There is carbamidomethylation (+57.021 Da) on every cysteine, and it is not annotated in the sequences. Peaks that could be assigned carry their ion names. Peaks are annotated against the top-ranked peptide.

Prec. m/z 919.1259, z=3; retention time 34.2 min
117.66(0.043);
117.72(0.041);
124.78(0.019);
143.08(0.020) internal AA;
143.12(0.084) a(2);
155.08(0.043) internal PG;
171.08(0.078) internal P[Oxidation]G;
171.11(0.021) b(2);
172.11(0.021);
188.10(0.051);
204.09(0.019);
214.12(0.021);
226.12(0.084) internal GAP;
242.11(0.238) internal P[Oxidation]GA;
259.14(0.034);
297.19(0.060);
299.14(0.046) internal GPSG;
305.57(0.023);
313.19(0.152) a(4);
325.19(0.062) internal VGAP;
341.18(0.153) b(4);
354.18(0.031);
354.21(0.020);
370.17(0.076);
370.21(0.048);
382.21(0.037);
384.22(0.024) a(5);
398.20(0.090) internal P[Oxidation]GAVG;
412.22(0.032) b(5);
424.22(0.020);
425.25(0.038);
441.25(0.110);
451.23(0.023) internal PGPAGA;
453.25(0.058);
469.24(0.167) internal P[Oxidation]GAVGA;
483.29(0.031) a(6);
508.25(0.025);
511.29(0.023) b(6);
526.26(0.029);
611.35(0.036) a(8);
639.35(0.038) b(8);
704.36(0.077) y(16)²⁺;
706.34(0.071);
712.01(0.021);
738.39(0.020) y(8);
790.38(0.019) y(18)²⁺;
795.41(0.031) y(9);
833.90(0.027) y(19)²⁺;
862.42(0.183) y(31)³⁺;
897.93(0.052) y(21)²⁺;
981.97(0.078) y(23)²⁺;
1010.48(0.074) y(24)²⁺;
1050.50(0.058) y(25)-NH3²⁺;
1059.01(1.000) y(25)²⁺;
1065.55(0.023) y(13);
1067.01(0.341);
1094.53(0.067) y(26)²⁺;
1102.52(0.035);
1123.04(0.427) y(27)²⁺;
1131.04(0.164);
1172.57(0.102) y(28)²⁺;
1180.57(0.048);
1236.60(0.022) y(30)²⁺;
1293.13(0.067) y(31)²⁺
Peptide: GIP[Oxidation]GAVGAPGPAGASGDRGEAGAAGPSGPAGPR
Confidence: 0.90
Matched intensity: 71% | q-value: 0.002 | Taxon: Mus musculus | Observed mass: 2754.356 Da | Order taken from the database: G1-I2, P11-A12, G13-A14, G16-D17, R18-E20, A21-A24, P26-R33

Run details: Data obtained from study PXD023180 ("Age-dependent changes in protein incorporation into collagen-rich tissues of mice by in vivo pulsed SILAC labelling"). Organism(s): Mus musculus. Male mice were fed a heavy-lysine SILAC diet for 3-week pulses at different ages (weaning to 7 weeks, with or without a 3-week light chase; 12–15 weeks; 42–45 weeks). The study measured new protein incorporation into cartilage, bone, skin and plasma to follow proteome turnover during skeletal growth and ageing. The peptides come from proteins digested with trypsin. Fragmentation: HCD.